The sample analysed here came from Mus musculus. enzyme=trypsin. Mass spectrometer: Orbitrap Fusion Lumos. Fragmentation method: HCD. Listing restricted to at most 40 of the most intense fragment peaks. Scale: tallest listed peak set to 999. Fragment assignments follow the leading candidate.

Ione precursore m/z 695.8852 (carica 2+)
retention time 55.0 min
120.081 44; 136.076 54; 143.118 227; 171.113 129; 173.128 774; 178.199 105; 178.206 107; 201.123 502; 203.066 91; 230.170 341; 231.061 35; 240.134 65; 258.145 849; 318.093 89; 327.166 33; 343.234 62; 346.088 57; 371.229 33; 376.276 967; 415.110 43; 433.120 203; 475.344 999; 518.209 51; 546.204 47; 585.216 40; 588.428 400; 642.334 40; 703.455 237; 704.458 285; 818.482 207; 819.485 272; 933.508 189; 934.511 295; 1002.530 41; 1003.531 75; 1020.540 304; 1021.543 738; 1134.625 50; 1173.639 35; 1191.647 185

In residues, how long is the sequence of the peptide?
The peptide is 11 residues long.

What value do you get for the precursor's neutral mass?
Applying (m/z − 1.00728) × 2 yields 1389.756 Da.

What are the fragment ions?
376.276 (y(1)); 475.344 (y(2)); 588.428 (y(3)); 703.455 (y(4)); 818.482 (y(5)); 933.508 (y(6)); 1020.540 (y(7)); 201.123 (b(2)); 258.145 (b(3)); 371.229 (b(4)); 1002.530 (y(7)-H2O); 240.134 (b(3)-H2O); 173.128 (a(2)); 343.234 (a(4)); 143.118 (int(LG-CO)); 171.113 (int(LG)); 203.066 (int(SD)); 231.061 (int(DD)); 318.093 (int(SDD)); 346.088 (int(DDD)); 433.120 (int(SDDD)); 230.170 (cleaved tag)

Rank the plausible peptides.
SLGLSDDDIVK[+229.1629] - 99%

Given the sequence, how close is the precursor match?
Referenced to the computed m/z of 695.8850, the error is +0.3 ppm.

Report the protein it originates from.
Leucine--tRNA ligase, cytoplasmic (Lars1, Q8BMJ2), residues 165 to 175.

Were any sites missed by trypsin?
No missed sites.

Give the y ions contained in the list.
y1, y2, y3, y4, y5, y6 and y7.